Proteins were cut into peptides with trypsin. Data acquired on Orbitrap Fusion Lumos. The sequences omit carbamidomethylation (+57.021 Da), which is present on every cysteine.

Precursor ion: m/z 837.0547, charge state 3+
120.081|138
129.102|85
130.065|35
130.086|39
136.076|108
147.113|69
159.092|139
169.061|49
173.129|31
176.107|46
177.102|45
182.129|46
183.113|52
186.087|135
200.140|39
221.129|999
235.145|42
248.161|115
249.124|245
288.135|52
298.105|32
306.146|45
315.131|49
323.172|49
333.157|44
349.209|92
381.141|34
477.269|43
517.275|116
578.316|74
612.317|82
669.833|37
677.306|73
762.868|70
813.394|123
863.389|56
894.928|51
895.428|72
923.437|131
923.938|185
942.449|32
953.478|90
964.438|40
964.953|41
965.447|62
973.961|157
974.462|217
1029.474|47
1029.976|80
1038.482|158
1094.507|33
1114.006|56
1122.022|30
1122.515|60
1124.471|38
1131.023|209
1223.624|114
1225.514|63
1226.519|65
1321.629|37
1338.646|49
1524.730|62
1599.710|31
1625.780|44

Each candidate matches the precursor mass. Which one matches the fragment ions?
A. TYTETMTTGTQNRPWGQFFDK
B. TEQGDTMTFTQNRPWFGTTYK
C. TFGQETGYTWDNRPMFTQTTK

C fits best. Count of matched b and y ions: 1 for A, 1 for B and 21 for C.

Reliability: confident, 99%
What each peak is: [(147.113, "y1"), (248.161, "y2"), (349.209, "y3"), (477.269, "y4"), (578.316, "y5"), (953.478, "y8"), (1223.624, "y10"), (612.317, "y10++"), (1338.646, "y11"), (669.833, "y11++"), (1524.730, "y12"), (762.868, "y12++"), (1625.780, "y13"), (813.394, "y13++"), (894.928, "y14++"), (923.437, "y15++"), (973.961, "y16++"), (1038.482, "y17++"), (1131.023, "y19++"), (249.124, "b2"), (306.146, "b3"), (129.102, "y1-H2O"), (130.086, "y1-NH3"), (1321.629, "y11-NH3"), (964.953, "y16-H2O++"), (965.447, "y16-NH3++"), (1029.474, "y17-H2O++"), (1029.976, "y17-NH3++"), (1122.022, "y19-H2O++"), (288.135, "b3-H2O"), (221.129, "a2"), (186.087, "int GQ"), (315.131, "int GQE"), (333.157, "int FGQ"), (120.081, "imm. F"), (136.076, "imm. Y"), (159.092, "imm. W"), (895.428, "y14++ isotope"), (923.938, "y15++ isotope"), (974.462, "y16++ isotope"), (1122.515, "y19-H2O++ isotope")]